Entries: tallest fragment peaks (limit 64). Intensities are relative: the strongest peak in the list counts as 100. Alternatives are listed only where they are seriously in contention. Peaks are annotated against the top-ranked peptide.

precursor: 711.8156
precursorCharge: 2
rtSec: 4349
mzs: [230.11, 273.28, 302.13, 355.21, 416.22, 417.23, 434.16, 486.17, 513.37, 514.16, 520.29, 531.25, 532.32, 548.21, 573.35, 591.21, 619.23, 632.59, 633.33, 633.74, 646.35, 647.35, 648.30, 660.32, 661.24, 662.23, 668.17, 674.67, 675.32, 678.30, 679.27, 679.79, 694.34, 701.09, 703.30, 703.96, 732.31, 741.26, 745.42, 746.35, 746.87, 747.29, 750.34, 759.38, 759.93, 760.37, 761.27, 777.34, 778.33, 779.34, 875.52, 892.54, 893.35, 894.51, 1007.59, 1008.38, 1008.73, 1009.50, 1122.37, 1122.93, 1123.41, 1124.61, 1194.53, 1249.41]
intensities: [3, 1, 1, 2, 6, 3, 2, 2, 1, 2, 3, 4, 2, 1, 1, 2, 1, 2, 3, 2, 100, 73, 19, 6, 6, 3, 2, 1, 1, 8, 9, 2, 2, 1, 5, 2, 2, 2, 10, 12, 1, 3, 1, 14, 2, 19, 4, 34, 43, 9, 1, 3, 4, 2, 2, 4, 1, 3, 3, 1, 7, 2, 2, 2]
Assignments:
- 646.35: y5
- 777.34: b8
- 760.37: b8-NH3
- 759.38: b8-H2O
- 745.42: y6
- 678.30: b7
- 661.24: b7-NH3
- 660.32: b7-H2O
- 761.27: b8-NH3 13C
- 230.11: b3
- 1122.37: y9
- 892.54: y7
- 662.23: b7-NH3 13C
- 1007.59: y8
- 434.16: y3
Putative IDs: {"SAAADDFVPDMQR": "99%"}
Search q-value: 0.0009; From protein: plastoquinol--plastocyanin reductase (AB1Y20_010251, A0AB34K3G1); Location: 39-51; Protein's organism: Prymnesium parvum; Observed mass: 1421.617 Da

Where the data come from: Biological source: Prymnesium parvum. Recorded for this sample: strain: 12B1; material: lyophilized cell pellet; extract: tryptic peptides (urea/SDS lysate). Digestion protease: trypsin. Fragmentation by CID; spectra measured on Orbitrap Fusion. Low-resolution MS/MS; allow 0.5 m/z on fragment masses.